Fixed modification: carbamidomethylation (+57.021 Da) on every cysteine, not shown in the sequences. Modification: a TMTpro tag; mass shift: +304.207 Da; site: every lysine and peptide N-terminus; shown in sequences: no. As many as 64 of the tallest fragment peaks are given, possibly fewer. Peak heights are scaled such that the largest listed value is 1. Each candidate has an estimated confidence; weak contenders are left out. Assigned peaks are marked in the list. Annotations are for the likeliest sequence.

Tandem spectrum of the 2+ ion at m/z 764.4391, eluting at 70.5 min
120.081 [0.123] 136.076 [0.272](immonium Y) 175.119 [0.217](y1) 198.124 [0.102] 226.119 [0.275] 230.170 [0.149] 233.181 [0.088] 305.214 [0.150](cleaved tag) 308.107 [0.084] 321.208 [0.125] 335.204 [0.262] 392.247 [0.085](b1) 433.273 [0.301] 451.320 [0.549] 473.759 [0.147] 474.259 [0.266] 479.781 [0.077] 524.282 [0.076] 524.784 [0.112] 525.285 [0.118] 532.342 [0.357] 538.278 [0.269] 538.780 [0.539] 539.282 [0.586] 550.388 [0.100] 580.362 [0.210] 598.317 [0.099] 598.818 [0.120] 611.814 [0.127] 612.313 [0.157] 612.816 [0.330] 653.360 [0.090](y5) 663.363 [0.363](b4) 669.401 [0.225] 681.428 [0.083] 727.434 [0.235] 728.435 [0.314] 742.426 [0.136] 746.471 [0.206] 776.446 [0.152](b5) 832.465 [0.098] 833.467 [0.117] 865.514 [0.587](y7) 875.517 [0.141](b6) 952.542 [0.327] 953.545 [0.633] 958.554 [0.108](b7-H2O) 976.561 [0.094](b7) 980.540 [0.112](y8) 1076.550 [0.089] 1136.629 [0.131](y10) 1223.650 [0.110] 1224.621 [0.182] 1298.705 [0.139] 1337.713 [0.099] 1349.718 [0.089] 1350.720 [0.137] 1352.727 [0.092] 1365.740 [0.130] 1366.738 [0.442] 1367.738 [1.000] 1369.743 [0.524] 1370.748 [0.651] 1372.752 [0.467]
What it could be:
  SGVDLVTYITR - 99%
Modified residues: only the fixed ones; Precursor error: +0.5 ppm; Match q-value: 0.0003; Source protein: V-type proton ATPase subunit C 1 (Atp6v1c1, Q9Z1G3); Position in protein: 94-104; Order not shown by the fragments: G2-V3, Y8-T10

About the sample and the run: Sample organism: Mus musculus. Sample details: extract: streptavidin-enriched biotinylated proteins; fraction: fraction 7. The digest was prepared with trypsin. Peptide fragmentation: HCD.